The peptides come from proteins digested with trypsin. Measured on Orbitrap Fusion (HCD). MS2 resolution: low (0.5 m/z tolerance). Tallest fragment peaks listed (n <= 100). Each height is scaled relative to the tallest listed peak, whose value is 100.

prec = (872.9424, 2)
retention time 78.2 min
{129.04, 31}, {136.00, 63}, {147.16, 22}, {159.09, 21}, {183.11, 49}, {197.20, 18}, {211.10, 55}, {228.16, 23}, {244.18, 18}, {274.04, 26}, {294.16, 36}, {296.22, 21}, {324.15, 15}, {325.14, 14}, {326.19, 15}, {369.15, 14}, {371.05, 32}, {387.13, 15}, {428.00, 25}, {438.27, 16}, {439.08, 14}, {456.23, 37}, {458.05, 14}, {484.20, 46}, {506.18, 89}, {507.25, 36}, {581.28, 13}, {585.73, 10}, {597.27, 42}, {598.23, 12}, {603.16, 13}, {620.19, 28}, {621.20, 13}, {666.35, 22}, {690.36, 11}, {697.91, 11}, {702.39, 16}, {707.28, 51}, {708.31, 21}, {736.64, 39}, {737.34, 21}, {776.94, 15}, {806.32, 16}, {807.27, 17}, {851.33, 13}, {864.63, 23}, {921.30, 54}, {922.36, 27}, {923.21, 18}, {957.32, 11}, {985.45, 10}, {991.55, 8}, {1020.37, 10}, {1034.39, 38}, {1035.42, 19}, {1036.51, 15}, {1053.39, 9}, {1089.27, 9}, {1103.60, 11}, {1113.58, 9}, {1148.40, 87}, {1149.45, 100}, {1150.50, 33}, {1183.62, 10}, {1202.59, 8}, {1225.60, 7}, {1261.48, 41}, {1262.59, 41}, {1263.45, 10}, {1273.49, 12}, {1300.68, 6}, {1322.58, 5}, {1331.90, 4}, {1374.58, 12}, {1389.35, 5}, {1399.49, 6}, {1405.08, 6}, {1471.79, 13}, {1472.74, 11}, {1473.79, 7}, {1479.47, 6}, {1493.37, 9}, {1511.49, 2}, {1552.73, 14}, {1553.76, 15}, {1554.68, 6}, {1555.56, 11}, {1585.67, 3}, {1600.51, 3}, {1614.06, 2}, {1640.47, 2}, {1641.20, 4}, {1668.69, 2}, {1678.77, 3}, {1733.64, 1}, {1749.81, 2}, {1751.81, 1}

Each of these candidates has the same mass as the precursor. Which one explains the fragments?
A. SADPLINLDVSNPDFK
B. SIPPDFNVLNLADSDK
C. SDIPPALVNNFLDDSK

A. How many b and y ions match? 18 for A, 2 for B and 4 for C.

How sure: 99%
Peak identities: y1-H2O 129.04 | y1 147.16 | b2 159.09 | b3 274.04 | y2 294.16 | b4 371.05 | b5 484.20 | y4 506.18 | y4 isotope 507.25 | b6 597.27 | b6 isotope 598.23 | y5-NH3 603.16 | y5 620.19 | y5 isotope 621.20 | y6 707.28 | y6 isotope 708.31 | y13(2+) 736.64 | y7 806.32 | b8-NH3 807.27 | y8 921.30 | b10-H2O 1020.37 | y9 1034.39 | y9 isotope 1035.42 | y10 1148.40 | y11 1261.48 | y11 isotope 1262.59 | y12 1374.58 | y13 1471.79 | y13 isotope 1472.74